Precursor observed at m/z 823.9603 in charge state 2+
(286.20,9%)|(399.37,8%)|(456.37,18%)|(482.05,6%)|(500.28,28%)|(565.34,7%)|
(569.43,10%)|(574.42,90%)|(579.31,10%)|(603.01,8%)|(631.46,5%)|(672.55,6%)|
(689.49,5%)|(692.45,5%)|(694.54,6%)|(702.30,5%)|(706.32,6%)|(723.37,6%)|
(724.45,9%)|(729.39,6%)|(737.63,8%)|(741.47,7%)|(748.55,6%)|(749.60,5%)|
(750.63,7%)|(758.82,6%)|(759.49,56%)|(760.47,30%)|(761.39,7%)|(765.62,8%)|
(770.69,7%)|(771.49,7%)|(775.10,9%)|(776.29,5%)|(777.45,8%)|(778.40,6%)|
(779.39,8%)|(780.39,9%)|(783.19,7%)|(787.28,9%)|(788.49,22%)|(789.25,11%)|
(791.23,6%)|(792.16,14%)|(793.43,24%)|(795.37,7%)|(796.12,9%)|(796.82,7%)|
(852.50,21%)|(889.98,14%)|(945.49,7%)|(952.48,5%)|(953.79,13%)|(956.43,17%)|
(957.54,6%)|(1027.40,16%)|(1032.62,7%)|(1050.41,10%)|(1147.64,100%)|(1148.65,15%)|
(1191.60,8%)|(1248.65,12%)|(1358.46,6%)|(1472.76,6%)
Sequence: (+57.02)-VELTPPTPADIPAIR, probability 40%; VE(+57.02)LTPPTPADIPAIR, probability 30%
Precursor neutral mass: 1645.906 Da
Peak labels (best match): {"286.20": "b2", "399.37": "b3", "456.37": "y4", "500.28": "b4", "565.34": "y11-H2O++", "569.43": "y5", "574.42": "y11++", "579.31": "b5-H2O", "777.45": "b7-H2O", "795.37": "b7", "852.50": "y8", "945.49": "b9-H2O", "1032.62": "y10-H2O", "1147.64": "y11", "1148.65": "y11 isotope", "1191.60": "b11", "1248.65": "y12", "1472.76": "b14"}

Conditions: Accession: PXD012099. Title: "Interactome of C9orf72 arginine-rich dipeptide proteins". Taxon: Drosophila melanogaster. Experimental condition: material: brain (adult neurons); genotype: elavGS-driven polyPR (90-100 repeats) with GSTAP tag; treatment: bait: polyPR; extract: tandem affinity purification (GSTAP). Digestion protease: trypsin. Run on LTQ Orbitrap Velos, fragmented with CID. Expect fragment mass errors of up to 0.5 m/z.